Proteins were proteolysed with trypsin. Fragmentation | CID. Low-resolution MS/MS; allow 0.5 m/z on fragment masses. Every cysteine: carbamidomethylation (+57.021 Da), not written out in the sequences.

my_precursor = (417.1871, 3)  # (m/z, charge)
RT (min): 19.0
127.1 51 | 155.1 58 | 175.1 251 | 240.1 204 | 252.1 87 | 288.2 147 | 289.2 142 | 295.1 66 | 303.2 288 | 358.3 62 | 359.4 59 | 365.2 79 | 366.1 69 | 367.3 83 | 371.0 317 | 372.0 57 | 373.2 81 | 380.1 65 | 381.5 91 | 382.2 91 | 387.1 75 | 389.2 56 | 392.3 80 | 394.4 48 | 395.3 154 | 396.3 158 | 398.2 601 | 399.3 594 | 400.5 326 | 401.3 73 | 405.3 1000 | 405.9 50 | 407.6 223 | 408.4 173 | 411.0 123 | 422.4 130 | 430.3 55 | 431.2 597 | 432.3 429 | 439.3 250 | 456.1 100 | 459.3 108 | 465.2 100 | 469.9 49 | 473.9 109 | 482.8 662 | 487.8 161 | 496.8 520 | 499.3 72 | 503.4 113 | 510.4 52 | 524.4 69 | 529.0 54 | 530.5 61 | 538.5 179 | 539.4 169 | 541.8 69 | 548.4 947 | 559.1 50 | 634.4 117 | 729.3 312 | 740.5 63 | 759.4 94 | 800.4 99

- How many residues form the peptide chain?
  Peptide length = 10 residues.

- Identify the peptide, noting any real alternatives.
    EQMKDDAEQR (0.99)

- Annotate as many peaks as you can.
  y1 (175.1) | b2-18 (240.1) | y7^3 (288.2) | y2 (303.2) | y6^2 (367.3) | b3 (389.2) | y7-18^2 (422.4) | y7^2 (431.2) | b8-18^2 (465.2) | y8^2 (496.8) | b4-18 (499.3) | y4 (503.4) | b9^2 (538.5)